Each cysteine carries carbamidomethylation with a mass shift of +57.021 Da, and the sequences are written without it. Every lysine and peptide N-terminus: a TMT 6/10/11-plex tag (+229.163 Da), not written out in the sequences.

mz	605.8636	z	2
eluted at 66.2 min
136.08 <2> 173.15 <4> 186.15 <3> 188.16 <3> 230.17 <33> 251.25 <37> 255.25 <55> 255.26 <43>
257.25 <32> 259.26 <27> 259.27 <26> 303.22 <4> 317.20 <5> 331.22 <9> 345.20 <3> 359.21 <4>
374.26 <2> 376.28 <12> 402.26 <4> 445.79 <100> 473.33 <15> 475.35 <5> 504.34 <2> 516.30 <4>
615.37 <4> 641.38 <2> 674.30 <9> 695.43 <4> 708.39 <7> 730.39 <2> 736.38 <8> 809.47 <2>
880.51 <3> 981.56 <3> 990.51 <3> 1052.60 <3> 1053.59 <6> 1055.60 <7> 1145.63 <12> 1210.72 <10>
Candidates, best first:
1) TANGYVK | 90%
PTMs: only the fixed ones; Chemical formula: C49[13C]8H93N11[15N]2O15; Matched intensity: 21%; Bond coverage: 5 of 6; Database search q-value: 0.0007; Precursor neutral mass: 1209.713 Da
Peak labels:
whole tag	230.17
y1	376.28
p	1210.72
b1	331.22
b5	736.38
a5	708.39
y2	475.35
a1	303.22
b2	402.26
b3	516.30
y4	695.43
y6	880.51
y5	809.47
a2	374.26
Imm-Y	136.08

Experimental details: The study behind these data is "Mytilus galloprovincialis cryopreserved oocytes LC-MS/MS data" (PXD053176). Species sampled: Mytilus galloprovincialis. Sample details: material: oocytes; multiplexed conditions: seawater control, DMSO 1.5 M, ethylene glycol 1.5 M, each cryoprotectant with flash freezing or monitored slow freezing; fraction: 4. The digest was prepared with trypsin. Instrument = LTQ Orbitrap Elite.